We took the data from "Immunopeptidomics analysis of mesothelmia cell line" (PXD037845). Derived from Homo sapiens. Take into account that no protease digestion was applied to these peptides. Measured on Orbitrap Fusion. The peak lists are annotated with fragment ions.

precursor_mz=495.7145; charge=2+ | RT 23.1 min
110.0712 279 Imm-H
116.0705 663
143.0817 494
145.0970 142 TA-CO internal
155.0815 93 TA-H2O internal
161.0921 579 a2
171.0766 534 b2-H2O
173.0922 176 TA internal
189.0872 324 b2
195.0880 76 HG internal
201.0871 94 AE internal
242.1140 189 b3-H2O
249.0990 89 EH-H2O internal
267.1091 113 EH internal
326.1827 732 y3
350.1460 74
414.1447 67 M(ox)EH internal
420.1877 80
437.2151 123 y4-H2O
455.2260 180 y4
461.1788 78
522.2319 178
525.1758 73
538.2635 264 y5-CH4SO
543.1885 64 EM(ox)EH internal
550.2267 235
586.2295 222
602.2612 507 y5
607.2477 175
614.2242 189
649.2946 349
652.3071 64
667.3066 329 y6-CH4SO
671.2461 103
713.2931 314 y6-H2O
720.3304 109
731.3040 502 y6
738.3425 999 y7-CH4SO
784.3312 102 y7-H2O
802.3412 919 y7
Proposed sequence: STAEM(ox)EHGL
Posterior probability: 0.99
Lower-ranked matches: none in contention
Modifications: oxidation on M5; Calculated mass: 989.4124 Da; Mass error: +2.1 ppm; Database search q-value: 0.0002; From protein: Ubiquitin carboxyl-terminal hydrolase 54 (USP54, Q70EL1); Residues: 1372-1380; Measured neutral mass: 989.414 Da; Residues whose order the peaks leave open: S1-T2, H7-L9